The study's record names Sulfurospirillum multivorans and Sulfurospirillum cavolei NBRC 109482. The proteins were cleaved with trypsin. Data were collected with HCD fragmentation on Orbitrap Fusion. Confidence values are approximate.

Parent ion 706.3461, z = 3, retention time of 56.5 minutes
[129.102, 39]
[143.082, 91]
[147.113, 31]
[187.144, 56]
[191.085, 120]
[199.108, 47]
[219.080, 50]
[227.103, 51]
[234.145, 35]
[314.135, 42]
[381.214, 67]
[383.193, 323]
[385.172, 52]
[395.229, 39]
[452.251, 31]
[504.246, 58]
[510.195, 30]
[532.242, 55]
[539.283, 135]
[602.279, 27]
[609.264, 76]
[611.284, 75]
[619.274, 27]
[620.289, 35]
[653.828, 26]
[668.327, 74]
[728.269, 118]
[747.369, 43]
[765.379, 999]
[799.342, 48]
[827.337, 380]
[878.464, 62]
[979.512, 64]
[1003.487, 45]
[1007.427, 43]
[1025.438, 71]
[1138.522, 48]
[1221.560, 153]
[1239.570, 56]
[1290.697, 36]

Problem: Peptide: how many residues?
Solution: It contains 19 residues.

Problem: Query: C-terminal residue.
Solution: Lysine, K.

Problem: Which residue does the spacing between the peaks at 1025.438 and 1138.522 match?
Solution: The peaks are 113.084 apart, matching leucine or isoleucine (L/I) with residue mass 113.084.

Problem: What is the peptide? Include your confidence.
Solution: SMNEEHVPTLTIPESAFSK (0.99)

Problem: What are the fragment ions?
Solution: {"129.10": "y1-H2O", "147.11": "y1", "191.09": "a2", "199.11": "int PT", "219.08": "b2", "227.10": "int PE", "234.15": "y2", "314.14": "int PES", "381.21": "y3", "383.19": "y7++", "385.17": "int PESA", "452.25": "y4", "510.20": "int NEEH", "532.24": "int PESAF", "539.28": "y5", "611.28": "b11-H2O++", "619.27": "int PESAFS", "620.29": "b11++", "668.33": "y6", "728.27": "b6", "747.37": "y7-H2O", "765.38": "y7", "799.34": "a7", "827.34": "b7", "878.46": "y8", "979.51": "y9", "1007.43": "b9-H2O", "1025.44": "b9", "1138.52": "b10", "1221.56": "b11-H2O", "1239.57": "b11", "1290.70": "y12"}